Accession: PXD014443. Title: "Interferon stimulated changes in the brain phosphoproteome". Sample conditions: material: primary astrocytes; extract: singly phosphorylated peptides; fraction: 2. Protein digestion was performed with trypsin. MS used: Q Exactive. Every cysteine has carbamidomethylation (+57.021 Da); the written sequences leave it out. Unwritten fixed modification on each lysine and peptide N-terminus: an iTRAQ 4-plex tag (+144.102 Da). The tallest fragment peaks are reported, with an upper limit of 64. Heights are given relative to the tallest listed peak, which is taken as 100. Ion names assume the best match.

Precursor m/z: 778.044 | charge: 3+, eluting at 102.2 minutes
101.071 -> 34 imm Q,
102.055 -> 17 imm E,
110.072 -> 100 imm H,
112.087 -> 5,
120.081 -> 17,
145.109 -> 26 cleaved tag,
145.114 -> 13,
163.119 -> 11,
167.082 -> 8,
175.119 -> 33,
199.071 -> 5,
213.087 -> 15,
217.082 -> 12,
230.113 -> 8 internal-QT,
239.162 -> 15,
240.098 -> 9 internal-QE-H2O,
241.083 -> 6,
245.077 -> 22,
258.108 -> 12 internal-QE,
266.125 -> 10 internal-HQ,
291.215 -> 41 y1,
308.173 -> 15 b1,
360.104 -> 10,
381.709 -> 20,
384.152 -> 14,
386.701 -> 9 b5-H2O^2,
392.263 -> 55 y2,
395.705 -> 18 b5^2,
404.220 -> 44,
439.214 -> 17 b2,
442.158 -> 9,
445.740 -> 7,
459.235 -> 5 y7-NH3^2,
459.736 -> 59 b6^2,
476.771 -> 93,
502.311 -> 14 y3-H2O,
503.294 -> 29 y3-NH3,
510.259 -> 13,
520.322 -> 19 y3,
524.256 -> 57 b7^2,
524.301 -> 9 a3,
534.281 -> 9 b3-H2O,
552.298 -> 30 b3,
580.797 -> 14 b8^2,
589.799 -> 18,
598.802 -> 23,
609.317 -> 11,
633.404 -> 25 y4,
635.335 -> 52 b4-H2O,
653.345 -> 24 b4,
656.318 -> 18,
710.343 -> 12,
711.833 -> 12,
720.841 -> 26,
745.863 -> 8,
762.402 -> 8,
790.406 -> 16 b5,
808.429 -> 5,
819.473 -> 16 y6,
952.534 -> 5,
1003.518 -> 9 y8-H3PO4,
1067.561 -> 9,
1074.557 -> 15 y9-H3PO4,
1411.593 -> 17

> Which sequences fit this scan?
- YMLTHQELAS(+79.97)DGEIQTK, very strong

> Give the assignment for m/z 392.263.
Assignment for m/z 392.263: y2, i.e. the last 2 residues (TK), charge 1+.

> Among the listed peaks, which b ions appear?
b1, b2, b3, b4, b5, b6, b7 and b8.

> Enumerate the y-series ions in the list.
y1, y2, y3, y4 and y6.